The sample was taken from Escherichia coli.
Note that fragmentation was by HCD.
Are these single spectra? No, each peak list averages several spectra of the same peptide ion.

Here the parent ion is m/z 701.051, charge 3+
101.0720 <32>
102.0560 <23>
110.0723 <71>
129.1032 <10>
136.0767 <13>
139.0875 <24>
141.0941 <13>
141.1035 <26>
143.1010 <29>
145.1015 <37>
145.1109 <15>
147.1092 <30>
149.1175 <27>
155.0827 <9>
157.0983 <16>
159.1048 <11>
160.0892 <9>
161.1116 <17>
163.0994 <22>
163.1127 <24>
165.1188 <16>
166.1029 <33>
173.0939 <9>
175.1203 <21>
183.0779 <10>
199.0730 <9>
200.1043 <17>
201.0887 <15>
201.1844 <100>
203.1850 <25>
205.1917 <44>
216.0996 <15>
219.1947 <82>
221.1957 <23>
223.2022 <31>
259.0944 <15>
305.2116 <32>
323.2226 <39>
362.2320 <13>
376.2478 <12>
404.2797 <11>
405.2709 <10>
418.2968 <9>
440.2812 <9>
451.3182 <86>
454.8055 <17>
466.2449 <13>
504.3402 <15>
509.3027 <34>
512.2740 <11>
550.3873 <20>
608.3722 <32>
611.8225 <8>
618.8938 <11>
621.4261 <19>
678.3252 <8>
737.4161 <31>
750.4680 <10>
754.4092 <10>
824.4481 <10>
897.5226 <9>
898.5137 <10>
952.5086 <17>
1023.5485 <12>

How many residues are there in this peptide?
It has 14 residues.

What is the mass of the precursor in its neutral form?
The neutral mass is 2100.131 Da, from (m/z − 1.00728) × 3.

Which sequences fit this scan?
(+304.21)-GFVESQAQAEEAVK(+304.21) [high, 99%]

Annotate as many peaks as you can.
y1 +K(+304.21): 451.3182
y2 +V: 550.3873
y3 +A: 621.4261
y4 +E: 750.4680
b1 +(+304.21)-G: 362.2320
b2 +F: 509.3027
b3 +V: 608.3722
b4 +E: 737.4161
b5 +S: 824.4481
b6 +Q: 952.5086
b7 +A: 1023.5485
immonium Q: 101.0720
immonium E: 102.0560
intact tag: 305.2116